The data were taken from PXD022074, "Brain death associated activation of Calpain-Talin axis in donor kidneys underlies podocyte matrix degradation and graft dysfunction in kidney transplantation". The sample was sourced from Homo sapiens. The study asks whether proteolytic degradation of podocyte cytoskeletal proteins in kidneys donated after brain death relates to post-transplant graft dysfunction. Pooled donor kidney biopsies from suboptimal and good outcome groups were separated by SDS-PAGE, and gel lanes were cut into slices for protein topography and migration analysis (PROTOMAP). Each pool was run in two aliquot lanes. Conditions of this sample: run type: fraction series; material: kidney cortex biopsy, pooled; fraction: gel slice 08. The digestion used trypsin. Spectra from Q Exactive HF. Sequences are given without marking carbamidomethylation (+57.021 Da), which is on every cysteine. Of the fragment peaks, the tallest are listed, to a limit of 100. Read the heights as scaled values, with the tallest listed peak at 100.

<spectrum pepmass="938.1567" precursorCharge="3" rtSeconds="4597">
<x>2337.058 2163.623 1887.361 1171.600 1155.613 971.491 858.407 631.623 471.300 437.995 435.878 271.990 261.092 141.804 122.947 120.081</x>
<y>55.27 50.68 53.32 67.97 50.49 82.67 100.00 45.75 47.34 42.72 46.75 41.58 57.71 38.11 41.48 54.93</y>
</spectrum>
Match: EMLESVNVRLEDLITVITQTESHR
Est. probability: 0.60
Other possibilities: something else (0.40)
Neutral mass: 2811.448 Da
Fragment matches: 858.41 = y7+ | 971.49 = y8+ +I | 1155.61 = y20++ | 261.09 = b2+ +EM | 1171.60 = b10+